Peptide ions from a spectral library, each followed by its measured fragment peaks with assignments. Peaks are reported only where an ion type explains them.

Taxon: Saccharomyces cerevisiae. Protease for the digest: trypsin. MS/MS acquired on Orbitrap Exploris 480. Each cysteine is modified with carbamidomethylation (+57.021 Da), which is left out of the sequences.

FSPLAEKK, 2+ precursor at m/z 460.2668
peak 102.0558 9 E immonium
peak 120.0814 97 F immonium
peak 129.1022 77 y1-H2O
peak 130.0869 26 y1-NH3
peak 147.1131 54 y1
peak 207.1129 98 a2
peak 235.1087 25 b2
peak 275.2088 30 y2
peak 282.1813 10 internal-PLA
peak 343.2155 79 y6++
peak 411.2237 30 internal-PLAE
peak 475.2849 49 y4
peak 539.3202 19 internal-PLAEK
peak 588.3755 34 y5
peak 685.4268 100 y6
peak 772.4595 18 y7
Conf.: 0.99